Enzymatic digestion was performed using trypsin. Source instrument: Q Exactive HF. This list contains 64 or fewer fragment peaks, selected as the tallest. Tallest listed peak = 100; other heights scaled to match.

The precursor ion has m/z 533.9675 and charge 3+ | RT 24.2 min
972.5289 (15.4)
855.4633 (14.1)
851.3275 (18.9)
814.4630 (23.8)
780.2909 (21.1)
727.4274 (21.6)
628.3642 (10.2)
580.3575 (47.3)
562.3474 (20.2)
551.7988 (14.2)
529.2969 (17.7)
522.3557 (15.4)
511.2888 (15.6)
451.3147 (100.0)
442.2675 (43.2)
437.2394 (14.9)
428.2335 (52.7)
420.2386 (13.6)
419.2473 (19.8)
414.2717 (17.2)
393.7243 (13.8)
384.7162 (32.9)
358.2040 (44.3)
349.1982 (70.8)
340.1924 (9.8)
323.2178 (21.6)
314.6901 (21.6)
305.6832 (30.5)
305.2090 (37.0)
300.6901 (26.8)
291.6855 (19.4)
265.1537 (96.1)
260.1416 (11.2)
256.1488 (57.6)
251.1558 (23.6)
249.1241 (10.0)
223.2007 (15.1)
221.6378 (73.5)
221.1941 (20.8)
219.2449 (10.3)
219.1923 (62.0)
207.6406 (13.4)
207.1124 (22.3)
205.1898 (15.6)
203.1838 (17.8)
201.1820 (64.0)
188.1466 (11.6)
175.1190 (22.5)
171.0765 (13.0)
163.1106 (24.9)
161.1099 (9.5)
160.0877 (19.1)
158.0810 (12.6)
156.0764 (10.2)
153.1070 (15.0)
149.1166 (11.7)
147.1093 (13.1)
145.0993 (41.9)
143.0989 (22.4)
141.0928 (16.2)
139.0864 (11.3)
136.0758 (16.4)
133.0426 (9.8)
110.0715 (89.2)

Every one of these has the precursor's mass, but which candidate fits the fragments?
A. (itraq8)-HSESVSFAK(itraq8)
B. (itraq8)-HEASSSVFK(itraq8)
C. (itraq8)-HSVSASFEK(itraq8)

C, namely (itraq8)-HSVSASFEK(itraq8). b and y ions matched to peaks: 6 for A, 3 for B and 14 for C.

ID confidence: 0.99
Fragment assignments: imm. H (110.0715), b1++ (221.6378), b2-H2O++ (256.1488), b2++ (265.1537), tag ion (305.2090), b3-H2O++ (305.6832), b3++ (314.6901), b4-H2O++ (349.1982), b4++ (358.2040), b5-H2O++ (384.7162), b5++ (393.7243), a1 (414.2717), b6-H2O++ (428.2335), b6++ (437.2394), b1 (442.2675), y1 (451.3147), b2-H2O (511.2888), b2 (529.2969), y2-H2O (562.3474), y2 (580.3575), b3 (628.3642), y3 (727.4274), y4 (814.4630), b6-H2O (855.4633), y6 (972.5289)